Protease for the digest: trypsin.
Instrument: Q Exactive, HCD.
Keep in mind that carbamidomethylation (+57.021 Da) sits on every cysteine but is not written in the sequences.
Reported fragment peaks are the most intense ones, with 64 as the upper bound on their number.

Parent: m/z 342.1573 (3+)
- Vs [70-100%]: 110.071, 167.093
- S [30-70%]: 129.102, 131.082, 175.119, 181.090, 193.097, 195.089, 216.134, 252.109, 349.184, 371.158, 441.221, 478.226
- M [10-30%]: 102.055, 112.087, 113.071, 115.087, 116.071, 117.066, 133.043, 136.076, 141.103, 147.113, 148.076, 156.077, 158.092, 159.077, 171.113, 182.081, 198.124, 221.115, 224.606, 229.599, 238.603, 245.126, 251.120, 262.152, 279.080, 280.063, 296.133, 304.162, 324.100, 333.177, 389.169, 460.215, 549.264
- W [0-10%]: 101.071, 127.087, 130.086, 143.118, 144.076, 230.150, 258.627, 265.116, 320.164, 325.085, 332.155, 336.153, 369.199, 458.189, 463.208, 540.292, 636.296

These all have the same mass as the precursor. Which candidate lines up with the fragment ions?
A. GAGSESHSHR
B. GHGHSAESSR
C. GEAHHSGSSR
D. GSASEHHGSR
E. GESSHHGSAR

The answer is B, GHGHSAESSR. Number of matched b and y ions: 1 for A, 10 for B, 3 for C, 2 for D and 1 for E.

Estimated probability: 99%
What each peak is: y1 +R = 175.119, y2 +S = 262.152, y3 +S = 349.184, y4 +E = 478.226, y5 +A = 549.264, y6 +S = 636.296, b2 +GH = 195.089, b3 +G = 252.109, b4 +H = 389.169, b5++ +S = 238.603, y1-NH3 = 158.092, y2-NH3 = 245.126, y3-NH3 = 332.155, y4-H2O = 460.215, b4-H2O = 371.158, b5-H2O = 458.189, b5-H2O++ = 229.599, b6-H2O++ = 265.116, a2 = 167.093, parent-H2O+++ = 336.153, internal-SA-CO = 131.082, internal-SA = 159.077, immonium E = 102.055, immonium H = 110.071, immonium R-NH3 = 112.087